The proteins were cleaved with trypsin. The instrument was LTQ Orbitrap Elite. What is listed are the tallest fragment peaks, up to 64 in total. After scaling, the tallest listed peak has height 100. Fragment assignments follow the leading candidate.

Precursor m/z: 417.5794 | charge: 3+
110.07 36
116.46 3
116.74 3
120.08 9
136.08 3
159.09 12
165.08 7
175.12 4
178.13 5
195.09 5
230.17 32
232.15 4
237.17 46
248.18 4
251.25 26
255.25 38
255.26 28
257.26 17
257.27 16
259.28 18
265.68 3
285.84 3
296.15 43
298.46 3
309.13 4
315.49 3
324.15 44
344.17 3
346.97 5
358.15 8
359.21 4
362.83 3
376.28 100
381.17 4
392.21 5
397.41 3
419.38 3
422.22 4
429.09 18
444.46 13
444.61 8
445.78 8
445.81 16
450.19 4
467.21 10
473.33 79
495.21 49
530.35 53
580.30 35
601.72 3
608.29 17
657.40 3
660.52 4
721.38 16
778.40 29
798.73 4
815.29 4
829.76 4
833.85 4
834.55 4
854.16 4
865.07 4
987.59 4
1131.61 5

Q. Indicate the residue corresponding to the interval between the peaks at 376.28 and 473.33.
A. The separation is 97.05, consistent with proline (P) at residue mass 97.05.

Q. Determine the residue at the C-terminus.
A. Lysine, i.e. K.

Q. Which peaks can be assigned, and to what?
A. {"imm H": 110.07, "imm W": 159.09, "intact tag": 230.17, "y2^2": 237.17, "y3^2": 265.68, "a2": 296.15, "b2": 324.15, "internal WGGG": 358.15, "y1": 376.28, "b3": 381.17, "a5": 467.21, "y2": 473.33, "b5": 495.21, "y3": 530.35, "a6": 580.30, "b6": 608.29, "b7": 721.38, "b8": 778.40}

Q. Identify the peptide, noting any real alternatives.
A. HWGGGILGPK[TMT6plex] [0.99]

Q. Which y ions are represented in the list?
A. y1, y2 and y3.

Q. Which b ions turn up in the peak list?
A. b2, b3, b5, b6, b7 and b8.

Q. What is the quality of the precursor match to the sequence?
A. That is an error of +2.3 ppm, since the calculated m/z is 417.5784.